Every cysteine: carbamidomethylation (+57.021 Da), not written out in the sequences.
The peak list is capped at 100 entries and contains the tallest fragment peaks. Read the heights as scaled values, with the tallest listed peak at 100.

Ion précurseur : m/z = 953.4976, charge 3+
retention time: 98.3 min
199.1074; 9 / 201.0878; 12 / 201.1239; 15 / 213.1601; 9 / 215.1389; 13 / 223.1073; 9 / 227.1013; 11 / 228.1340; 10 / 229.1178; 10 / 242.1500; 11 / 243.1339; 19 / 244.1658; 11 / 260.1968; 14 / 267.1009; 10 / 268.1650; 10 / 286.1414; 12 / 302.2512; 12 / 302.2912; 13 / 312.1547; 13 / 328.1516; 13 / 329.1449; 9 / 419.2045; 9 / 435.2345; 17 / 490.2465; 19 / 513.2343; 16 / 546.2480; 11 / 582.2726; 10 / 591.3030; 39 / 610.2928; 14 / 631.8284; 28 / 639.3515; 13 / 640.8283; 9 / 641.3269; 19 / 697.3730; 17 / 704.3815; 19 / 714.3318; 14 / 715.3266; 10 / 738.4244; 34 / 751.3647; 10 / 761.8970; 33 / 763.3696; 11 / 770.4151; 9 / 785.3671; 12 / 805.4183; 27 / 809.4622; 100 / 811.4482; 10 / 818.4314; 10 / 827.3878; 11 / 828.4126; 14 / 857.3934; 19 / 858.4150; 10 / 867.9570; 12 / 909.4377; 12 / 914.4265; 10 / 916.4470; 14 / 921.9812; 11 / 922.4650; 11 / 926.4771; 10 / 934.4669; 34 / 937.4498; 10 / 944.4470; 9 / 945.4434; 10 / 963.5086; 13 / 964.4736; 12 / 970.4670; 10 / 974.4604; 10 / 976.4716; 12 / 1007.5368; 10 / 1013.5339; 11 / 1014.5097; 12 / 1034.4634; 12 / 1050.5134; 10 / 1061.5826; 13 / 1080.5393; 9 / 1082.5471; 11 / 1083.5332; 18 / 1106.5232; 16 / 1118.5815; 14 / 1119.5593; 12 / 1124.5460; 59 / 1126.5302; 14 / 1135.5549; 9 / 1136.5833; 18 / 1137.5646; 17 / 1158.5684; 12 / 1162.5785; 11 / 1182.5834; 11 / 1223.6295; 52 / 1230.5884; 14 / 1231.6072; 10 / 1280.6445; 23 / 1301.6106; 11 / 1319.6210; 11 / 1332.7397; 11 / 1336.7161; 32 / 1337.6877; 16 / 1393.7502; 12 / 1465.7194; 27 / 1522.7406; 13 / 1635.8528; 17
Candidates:
#1 SGARPVAVAPTESGLELVW[+3.9949]ETLTDDLK	very likely, 90%
Mods: oxidation to kynurenine on W19
Formula: C125H204N32O44
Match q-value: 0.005
Species: Ectocarpus siliculosus
Neutral mass: 2857.471 Da
Order taken from the database: S1-A7, P10-T11, L26-K27
Labelled peaks:
809.4622,b9
1124.5460,y9
1223.6295,b13
591.3030,y5
934.4669,y8
738.4244,b8
761.8970,b16^2
1336.7161,y11
631.8284,b14-18^2
1465.7194,y12
805.4183,y7
1280.6445,b14
490.2465,y4
704.3815,y6
243.1339,internal LE
1136.5833,b12
1137.5646,y21-17^2
1635.8528,b17
697.3730,b15^2
1106.5232,y9-18
201.1239,internal DL-28
1118.5815,b12-18
916.4470,y8-18
260.1968,y2
215.1389,internal TL
639.3515,b7
867.9570,b18^2
1119.5593,b12-17
1393.7502,b15
242.1500,internal AVA
926.4771,y16^2
1007.5368,b11
818.4314,b17^2
268.1650,internal PVA
229.1178,internal DL
199.1074,internal PT
213.1601,internal LV
640.8283,b14^2

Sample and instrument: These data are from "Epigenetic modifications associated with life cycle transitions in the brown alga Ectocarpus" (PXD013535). This sample is of Ectocarpus siliculosus origin. Sample conditions: strain: Ec32; material: histones from isolated nuclei; extract: acid-extracted histones, SDS-PAGE gel band, protease digest. The protease used was trypsin. The mass spectrometer used was Q Exactive HF-X, with HCD as the fragmentation method.